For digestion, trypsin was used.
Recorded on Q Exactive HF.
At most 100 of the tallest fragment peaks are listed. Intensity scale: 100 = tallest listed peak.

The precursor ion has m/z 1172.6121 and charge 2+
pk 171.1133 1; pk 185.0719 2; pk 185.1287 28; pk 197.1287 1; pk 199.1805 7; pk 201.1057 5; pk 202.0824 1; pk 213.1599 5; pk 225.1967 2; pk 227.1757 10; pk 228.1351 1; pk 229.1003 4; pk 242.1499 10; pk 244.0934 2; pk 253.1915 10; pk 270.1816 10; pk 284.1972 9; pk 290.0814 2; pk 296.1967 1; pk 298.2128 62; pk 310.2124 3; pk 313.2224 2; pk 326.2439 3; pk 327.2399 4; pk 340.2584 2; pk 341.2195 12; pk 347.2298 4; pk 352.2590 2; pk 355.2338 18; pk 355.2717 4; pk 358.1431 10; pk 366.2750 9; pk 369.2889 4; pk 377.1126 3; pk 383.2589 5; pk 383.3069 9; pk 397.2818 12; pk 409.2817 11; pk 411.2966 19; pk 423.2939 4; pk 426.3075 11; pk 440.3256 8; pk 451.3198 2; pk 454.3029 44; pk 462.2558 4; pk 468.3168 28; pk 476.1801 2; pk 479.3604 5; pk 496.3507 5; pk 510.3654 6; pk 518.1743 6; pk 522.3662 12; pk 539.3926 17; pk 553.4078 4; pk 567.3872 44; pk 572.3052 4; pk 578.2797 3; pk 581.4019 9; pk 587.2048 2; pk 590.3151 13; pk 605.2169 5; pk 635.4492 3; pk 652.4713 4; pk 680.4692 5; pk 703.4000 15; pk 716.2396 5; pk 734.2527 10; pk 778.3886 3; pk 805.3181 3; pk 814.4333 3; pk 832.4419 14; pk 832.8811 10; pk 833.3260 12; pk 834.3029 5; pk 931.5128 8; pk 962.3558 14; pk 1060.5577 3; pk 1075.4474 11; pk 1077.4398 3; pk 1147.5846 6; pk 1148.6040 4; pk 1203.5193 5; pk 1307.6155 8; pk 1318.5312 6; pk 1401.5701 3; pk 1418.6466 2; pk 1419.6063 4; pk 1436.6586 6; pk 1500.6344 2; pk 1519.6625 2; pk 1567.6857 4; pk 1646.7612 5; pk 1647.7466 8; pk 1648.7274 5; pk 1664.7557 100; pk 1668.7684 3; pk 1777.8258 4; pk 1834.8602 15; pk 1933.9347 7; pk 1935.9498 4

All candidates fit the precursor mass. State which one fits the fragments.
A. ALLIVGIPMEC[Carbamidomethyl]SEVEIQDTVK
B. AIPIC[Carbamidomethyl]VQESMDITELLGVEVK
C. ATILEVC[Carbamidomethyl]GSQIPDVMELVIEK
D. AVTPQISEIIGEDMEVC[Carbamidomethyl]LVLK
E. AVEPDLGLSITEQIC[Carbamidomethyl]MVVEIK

Candidate A, ALLIVGIPMEC[Carbamidomethyl]SEVEIQDTVK.

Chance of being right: 99%
Interpreted peaks:
- 171.1133: int. GI
- 185.1287: b2
- 199.1805: int. LL-CO
- 201.1057: int. PM-CO
- 213.1599: int. IV
- 227.1757: int. LL
- 229.1003: int. PM
- 242.1499: int. IQ
- 244.0934: int. QD
- 270.1816: int. IVG
- 290.0814: int. EC[Carbamidomethyl]
- 298.2128: b3
- 326.2439: int. LIV
- 340.2584: int. LLI
- 347.2298: y3
- 358.1431: int. PME
- 377.1126: int. EC[Carbamidomethyl]S
- 411.2966: b4
- 462.2558: y4
- 476.1801: int. C[Carbamidomethyl]SEV
- 510.3654: b5
- 518.1743: int. PMEC[Carbamidomethyl]
- 539.3926: a6
- 567.3872: b6
- 572.3052: y5-H2O
- 590.3151: y5
- 680.4692: b7
- 703.4000: y6
- 734.2527: int. PMEC[Carbamidomethyl]SE
- 814.4333: y7-H2O
- 832.4419: y7
- 832.8811: y14^2+
- 931.5128: y8
- 1060.5577: y9
- 1147.5846: y10
- 1307.6155: y11
- 1418.6466: y12-H2O
- 1436.6586: y12
- 1567.6857: y13
- 1664.7557: y14
- 1777.8258: y15
- 1834.8602: y16
- 1933.9347: y17